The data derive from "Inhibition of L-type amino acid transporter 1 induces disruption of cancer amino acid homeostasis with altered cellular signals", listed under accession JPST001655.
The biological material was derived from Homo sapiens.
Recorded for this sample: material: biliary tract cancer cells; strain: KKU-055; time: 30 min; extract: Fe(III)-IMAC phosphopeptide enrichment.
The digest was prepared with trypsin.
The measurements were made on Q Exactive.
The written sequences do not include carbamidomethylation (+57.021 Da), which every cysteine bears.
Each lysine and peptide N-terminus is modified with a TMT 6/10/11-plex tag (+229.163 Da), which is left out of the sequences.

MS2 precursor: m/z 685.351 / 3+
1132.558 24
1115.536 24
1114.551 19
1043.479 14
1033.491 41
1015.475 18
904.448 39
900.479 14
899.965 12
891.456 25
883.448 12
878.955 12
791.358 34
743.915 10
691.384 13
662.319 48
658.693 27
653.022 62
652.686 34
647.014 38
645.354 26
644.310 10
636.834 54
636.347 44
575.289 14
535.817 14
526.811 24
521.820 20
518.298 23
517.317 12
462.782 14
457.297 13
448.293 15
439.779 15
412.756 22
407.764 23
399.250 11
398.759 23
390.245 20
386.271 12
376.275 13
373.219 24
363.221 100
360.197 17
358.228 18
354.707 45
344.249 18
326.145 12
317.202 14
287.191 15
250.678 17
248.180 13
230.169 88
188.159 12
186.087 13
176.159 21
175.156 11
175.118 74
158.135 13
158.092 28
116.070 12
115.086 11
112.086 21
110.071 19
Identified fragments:
y(1) +R	175.118
y(3) +GQ	360.197
y(5) +SQ	575.289
y(6) +S	662.319
y(7) +E	791.358
y(8) +I	904.448
y(9) +E	1033.491
y(10) +V	1132.558
b(1) +R	386.271
y(1)-NH3	158.092
y(6)-H2O	644.310
y(9)-H2O	1015.475
y(10)-H2O	1114.551
y(10)-NH3	1115.536
b(4)-H3PO4^2	363.221
b(5)-H3PO4^2	412.756
b(7)-H3PO4^2	526.811
b(10)-H3PO4^2	691.384
precursor-H3PO4^3	652.686
R-NH3 immonium	112.086
whole tag	230.169
precursor-H3PO4^3 isotope	653.022
Peptide call: RRNS(ph)VVEIESSQGQR
How sure: confident
Mods: phosphorylation on S4; Calculated mass: 2053.0269 Da; Matched intensity: 49%